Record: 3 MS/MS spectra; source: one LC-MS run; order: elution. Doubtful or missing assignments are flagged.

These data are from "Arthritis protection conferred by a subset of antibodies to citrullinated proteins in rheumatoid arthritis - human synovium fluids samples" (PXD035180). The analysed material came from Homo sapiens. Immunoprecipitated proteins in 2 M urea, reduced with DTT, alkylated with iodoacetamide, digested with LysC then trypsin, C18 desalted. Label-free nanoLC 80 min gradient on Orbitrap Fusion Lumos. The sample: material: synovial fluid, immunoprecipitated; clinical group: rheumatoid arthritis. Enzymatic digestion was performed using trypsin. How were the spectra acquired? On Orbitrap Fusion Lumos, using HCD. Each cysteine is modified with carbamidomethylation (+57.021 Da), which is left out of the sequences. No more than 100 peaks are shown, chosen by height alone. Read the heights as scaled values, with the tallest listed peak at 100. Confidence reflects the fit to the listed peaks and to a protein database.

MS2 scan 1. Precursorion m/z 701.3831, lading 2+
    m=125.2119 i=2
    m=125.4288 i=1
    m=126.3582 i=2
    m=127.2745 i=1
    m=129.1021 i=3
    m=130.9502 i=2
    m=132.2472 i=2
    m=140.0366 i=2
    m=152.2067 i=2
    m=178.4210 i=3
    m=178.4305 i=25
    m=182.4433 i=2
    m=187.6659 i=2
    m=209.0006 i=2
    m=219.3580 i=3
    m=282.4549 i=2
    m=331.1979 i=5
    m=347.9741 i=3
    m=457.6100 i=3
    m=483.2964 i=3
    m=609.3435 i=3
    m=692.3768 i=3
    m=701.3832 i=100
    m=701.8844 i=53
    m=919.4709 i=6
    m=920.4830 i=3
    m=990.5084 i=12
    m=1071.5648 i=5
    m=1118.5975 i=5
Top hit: SPVKAGVETTTPSK
Estimated confidence: 90%
Runners-up: n/a
Bonds covered: 5 of 13 | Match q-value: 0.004 | Precursor neutral mass: 1400.752 Da | Peptide ends: one end was not made by the enzyme
Peak identities: 701.3832 prec²⁺, 701.8844 prec²⁺ isotope, 990.5084 y10, 919.4709 y9, 1118.5975 y11, 331.1979 y3, 1071.5648 b11, 483.2964 b5, 692.3768 prec-H2O²⁺, 609.3435 y12²⁺, 129.1021 y1-H2O

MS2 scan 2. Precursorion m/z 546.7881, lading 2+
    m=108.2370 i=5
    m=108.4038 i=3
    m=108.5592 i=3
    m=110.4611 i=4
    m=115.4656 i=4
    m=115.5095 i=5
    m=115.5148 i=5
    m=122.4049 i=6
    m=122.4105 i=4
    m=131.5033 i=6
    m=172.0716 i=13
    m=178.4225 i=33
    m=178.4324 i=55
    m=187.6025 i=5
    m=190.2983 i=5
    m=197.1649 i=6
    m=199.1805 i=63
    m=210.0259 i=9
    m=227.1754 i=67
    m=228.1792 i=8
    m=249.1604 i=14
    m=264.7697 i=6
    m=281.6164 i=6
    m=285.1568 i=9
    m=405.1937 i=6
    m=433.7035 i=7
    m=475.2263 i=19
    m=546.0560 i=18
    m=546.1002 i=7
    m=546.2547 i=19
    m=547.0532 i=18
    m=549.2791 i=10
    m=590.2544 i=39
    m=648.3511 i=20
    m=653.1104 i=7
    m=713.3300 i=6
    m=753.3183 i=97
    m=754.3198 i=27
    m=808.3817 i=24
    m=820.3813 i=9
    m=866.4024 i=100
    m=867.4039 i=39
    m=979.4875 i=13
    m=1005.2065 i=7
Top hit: LLIYDAS[Formyl]NR
Estimated confidence: 85%
Runners-up: n/a
Bonds covered: 5 of 8 | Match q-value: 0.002 | Precursor neutral mass: 1091.562 Da
Peak identities: 866.4024 y7, 753.3183 y6, 227.1754 b2, 199.1805 a2, 867.4039 y7 isotope, 590.2544 y5, 754.3198 y6 isotope, 475.2263 y4, 979.4875 y8, 228.1792 b2 isotope, 433.7035 y7²⁺

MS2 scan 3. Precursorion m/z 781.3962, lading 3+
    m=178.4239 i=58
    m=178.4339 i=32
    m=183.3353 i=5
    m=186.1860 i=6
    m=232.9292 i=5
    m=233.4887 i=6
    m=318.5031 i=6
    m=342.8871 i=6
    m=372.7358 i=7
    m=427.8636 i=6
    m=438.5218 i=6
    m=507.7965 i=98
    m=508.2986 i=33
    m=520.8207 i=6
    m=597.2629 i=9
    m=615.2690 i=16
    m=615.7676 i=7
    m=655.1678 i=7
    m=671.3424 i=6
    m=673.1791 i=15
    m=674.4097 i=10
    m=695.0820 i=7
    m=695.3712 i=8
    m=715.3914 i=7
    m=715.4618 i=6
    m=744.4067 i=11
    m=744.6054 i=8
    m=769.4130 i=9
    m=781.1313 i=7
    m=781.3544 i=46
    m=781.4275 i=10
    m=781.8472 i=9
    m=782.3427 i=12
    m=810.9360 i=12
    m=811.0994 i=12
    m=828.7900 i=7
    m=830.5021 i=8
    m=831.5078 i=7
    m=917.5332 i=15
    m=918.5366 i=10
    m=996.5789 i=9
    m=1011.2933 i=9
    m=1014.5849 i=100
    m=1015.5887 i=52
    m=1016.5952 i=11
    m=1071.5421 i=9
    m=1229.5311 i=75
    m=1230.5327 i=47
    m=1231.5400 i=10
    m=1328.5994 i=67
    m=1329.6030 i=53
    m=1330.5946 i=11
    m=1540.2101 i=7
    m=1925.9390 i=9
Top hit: VTTVASHTS[Formyl]DSDVPSGVTEVVVK
Estimated confidence: 10%
Runners-up: VTTVAS[Formyl]HTSDSDVPSGVTEVVVK - 10%; VTTVASHTSDS[Formyl]DVPSGVTEVVVK - 10%
Localization is not certain.
Precursor neutral mass: 2341.167 Da
Peak identities (best match): 1014.5849 y10, 507.7965 y10²⁺, 1229.5311 b12, 1328.5994 b13, 1329.6030 b13 isotope, 1015.5887 y10 isotope, 1230.5327 b12 isotope, 508.2986 y10²⁺ isotope, 615.2690 b12²⁺, 917.5332 y9, 1016.5952 y10 2nd isotope, 674.4097 y6, 918.5366 y9 isotope, 1231.5400 b12 2nd isotope, 996.5789 y10-H2O, 1071.5421 y21²⁺, 830.5021 y8, 831.5078 y8 isotope, 615.7676 b12²⁺ isotope